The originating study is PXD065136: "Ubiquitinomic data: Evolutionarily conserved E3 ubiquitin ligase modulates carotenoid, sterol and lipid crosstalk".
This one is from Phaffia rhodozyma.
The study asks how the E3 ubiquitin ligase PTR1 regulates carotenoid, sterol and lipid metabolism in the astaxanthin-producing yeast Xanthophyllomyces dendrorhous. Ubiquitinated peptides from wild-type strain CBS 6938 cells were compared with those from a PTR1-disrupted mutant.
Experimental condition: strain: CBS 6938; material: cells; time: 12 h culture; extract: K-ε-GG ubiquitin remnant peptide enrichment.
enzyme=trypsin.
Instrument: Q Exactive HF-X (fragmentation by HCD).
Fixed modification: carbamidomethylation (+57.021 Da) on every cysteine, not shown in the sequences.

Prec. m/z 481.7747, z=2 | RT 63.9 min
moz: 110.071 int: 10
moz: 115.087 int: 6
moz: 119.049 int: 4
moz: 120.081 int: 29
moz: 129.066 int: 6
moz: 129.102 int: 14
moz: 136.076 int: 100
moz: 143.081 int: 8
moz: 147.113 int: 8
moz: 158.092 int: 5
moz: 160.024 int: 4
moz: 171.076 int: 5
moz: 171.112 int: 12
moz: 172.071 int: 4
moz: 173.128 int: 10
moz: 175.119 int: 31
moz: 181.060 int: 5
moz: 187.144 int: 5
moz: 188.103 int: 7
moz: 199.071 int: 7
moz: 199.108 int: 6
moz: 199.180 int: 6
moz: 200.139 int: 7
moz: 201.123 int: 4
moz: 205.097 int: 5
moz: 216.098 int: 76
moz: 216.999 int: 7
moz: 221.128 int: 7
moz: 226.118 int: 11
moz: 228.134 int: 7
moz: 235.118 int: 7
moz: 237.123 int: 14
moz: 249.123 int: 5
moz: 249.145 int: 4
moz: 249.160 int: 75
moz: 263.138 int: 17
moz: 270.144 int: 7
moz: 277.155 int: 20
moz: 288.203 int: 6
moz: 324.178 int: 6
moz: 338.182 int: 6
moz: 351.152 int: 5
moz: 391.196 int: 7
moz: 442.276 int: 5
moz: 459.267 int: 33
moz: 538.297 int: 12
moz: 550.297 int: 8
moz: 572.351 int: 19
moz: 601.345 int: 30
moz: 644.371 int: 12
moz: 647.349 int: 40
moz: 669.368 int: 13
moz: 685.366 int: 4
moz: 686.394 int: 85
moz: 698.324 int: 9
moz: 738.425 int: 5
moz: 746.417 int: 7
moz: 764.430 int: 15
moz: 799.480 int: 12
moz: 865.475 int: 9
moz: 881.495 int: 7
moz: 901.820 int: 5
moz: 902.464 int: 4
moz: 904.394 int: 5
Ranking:
- YLNLGNIR [very high]
Formula: C43H71N13O12 | Precursor mass error: +0.3 ppm | Protein match: Aspartate--tRNA ligase, cytoplasmic (A0A0F7SGA7) | Location: 542-549 | Specificity: one end was not made by the enzyme | Stretches of unproven order: G5-N6
Annotated peaks: 136.076 = immonium Y, 686.394 = y6, 249.160 = a2, 459.267 = y4, 175.119 = y1, 277.155 = b2, 572.351 = y5, 669.368 = y6-17, 171.112 = internal-LG, 799.480 = y7, 228.134 = internal-LN, 200.139 = internal-LN-28, 391.196 = b3, 288.203 = y2, 158.092 = y1-17, 172.071 = internal-GN